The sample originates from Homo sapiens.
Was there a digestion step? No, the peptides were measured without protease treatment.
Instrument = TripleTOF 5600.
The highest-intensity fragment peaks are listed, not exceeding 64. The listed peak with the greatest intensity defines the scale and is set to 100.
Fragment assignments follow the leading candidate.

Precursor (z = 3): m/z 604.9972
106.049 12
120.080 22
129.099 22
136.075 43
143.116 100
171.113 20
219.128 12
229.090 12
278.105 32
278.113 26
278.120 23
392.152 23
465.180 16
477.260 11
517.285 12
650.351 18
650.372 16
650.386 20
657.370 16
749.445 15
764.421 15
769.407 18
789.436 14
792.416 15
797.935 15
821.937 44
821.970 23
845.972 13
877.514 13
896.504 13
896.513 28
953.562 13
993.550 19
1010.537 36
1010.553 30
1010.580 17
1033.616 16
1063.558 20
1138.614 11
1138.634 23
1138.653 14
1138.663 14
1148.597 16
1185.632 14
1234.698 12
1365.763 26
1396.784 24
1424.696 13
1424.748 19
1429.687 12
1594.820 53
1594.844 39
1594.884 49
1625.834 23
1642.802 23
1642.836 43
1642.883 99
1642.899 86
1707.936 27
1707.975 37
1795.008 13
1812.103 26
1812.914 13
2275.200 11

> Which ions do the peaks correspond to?
106.049 [y1 +S]; 219.128 [y2 +L]; 650.372 [y5 +RFQ]; 749.445 [y6 +V]; 896.504 [y7 +F]; 1010.537 [y8 +N]; 1138.634 [y9 +K]; 1365.763 [y11 +NI]; 1642.883 [y13 +YN]; 821.937 [y13^2]; 171.113 [b2 +GI]; 1594.844 [b13]; 797.935 [b13^2]; 1707.936 [b14 +L]; 1234.698 [y10-NH3]; 1625.834 [y13-NH3]; 789.436 [b13-NH3^2]; 845.972 [b14-NH3^2]; 143.116 [a2]; 229.090 [internal-NN]; 278.113 [internal-YN]; 392.152 [internal-YNN]; 517.285 [internal-NFVR]; 120.080 [imm(F)]; 136.075 [imm(Y)]

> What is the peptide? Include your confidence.
GIYNNIKNFVRFQLS (confidence 99%)

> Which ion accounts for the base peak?
That's a2 at m/z 143.116, in other words the first 2 residues (GI), charge 1+, minus CO.

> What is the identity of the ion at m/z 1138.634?
m/z 1138.634 is assigned as y9, that is, the last 9 residues (KNFVRFQLS), charge 1+.

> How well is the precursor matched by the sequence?
The theoretical m/z is 604.9967, which gives an error of +0.8 ppm.

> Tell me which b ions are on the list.
b2, b13 and b14.